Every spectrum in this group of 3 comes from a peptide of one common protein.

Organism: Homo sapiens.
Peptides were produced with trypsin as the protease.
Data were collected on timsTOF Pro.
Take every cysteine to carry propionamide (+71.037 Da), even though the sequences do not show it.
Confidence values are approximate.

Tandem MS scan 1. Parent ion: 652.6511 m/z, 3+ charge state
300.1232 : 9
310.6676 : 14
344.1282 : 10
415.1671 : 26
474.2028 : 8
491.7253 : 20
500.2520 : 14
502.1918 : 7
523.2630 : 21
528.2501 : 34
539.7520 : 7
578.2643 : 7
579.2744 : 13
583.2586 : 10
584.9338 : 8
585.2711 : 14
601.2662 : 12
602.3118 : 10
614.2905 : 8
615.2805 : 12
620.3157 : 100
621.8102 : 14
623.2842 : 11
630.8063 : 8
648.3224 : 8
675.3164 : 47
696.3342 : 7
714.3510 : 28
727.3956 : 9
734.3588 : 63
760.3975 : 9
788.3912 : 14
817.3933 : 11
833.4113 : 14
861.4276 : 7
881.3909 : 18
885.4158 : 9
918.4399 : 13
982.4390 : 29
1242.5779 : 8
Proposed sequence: VSPDMAIFITM[+15.9949]NPGYAGR
ID confidence: 99%
Could also be: none
Peaks accounted for: y5+ = 523.2630, y6+ = 620.3157, y7+ = 734.3588, y8+ = 881.3909, y9+ = 982.4390, y9++ = 491.7253, y11+ = 1242.5779, y11++ = 621.8102, y16++ = 885.4158, b6+ = 601.2662, b7+ = 714.3510, b8+ = 861.4276, y8-CH4SO+ = 817.3933, y9-CH4SO+ = 918.4399, y10-NH3++ = 539.7520, b6-H2O+ = 583.2586, b7-H2O+ = 696.3342, PDM internal = 344.1282, PDMA internal = 415.1671, PDMAI internal = 528.2501, PDMAIF internal = 675.3164

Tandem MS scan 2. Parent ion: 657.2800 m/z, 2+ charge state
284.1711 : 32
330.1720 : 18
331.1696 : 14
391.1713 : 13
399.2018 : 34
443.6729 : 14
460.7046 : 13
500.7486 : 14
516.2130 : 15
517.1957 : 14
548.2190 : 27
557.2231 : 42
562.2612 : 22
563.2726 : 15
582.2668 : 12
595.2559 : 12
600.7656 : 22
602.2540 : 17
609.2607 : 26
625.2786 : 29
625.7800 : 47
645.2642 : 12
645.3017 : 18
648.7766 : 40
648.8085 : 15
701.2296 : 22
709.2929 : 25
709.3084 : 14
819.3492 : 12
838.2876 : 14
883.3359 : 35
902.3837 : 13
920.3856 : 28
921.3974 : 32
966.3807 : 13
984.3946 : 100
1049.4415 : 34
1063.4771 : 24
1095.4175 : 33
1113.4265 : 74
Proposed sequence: SLETCM[+15.9949]YDHK
ID confidence: 99%
Could also be: none
Peaks accounted for: y2+ = 284.1711, y3+ = 399.2018, y4+ = 562.2612, y5+ = 709.2929, y6+ = 883.3359, y7+ = 984.3946, y8+ = 1113.4265, y8++ = 557.2231, b3+ = 330.1720, y5-CH4SO+ = 645.3017, y6-CH4SO+ = 819.3492, y7-CH4SO+ = 920.3856, y7-H2O+ = 966.3807, y8-CH4SO+ = 1049.4415, y8-H2O+ = 1095.4175, y8-H2O++ = 548.2190, p-CH4SO++ = 625.2786, p-NH3++ = 648.7766

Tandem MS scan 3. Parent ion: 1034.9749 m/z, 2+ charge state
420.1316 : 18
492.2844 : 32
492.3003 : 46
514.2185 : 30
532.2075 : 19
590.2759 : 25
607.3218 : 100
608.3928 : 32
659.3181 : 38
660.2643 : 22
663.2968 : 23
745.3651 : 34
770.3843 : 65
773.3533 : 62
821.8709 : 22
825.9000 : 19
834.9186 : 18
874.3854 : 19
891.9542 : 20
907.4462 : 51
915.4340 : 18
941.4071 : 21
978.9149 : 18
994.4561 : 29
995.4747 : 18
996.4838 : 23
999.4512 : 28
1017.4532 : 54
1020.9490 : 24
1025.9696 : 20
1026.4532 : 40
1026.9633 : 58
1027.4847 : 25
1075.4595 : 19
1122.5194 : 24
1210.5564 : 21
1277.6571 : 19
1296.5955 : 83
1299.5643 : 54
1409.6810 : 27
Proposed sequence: LCDEQLSSQSHYDFGLR
ID confidence: 99%
Could also be: none
Peaks accounted for: y4+ = 492.3003, y5+ = 607.3218, y6+ = 770.3843, y7+ = 907.4462, y8+ = 994.4561, y9+ = 1122.5194, y11+ = 1296.5955, y12+ = 1409.6810, b4+ = 532.2075, b5+ = 660.2643, b6+ = 773.3533, b9+ = 1075.4595, b11+ = 1299.5643, p-H2O++ = 1025.9696, p-NH3++ = 1026.4532, p-NH3++ M+1 = 1026.9633

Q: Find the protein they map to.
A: Cytoplasmic dynein 1 heavy chain 1 (DYNC1H1, Q14204).